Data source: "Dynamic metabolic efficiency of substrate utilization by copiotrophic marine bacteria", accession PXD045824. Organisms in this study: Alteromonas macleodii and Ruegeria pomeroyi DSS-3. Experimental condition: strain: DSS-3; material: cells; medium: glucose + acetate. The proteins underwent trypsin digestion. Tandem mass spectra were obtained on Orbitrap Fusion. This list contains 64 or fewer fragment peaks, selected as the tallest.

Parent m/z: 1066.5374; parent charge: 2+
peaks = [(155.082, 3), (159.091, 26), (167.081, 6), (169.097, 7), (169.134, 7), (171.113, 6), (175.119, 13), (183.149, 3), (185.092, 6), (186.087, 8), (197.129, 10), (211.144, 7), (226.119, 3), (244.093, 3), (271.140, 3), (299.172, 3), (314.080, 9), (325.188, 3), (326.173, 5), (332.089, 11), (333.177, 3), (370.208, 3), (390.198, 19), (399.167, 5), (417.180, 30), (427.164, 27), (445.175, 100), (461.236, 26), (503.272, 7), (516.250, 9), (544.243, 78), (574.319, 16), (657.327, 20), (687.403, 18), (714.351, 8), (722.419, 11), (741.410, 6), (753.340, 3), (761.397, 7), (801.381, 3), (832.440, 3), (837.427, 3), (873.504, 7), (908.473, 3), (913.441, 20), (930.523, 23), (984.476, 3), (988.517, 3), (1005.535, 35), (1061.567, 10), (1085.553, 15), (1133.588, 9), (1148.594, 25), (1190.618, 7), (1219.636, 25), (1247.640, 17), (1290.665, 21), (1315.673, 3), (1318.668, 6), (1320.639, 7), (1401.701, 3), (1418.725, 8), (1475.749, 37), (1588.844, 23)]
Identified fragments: 171.113: int. IG; 186.087: int. GQ; 244.093: int. GGE; 271.140: int. QAA; 299.172: int. IGQ; 314.080: b3-H2O; 332.089: b3; 333.177: y3; 370.208: int. IGQA; 390.198: y4; 417.180: a4; 427.164: b4-H2O; 445.175: b4; 461.236: y5; 516.250: a5; 544.243: b5; 574.319: y6; 657.327: b6; 687.403: y7; 714.351: b7; 873.504: y9; 913.441: b9; 930.523: y10; 984.476: b10; 1061.567: y11; 1148.594: y12; 1219.636: y13; 1290.665: y14; 1401.701: y15-NH3; 1418.725: y15; 1475.749: y16; 1588.844: y17
Best candidate: C[Pyro-carbamidomethyl]STLVIGQAASMGSVLLAGGEK (0.70)
Precursor neutral mass: 2131.060 Da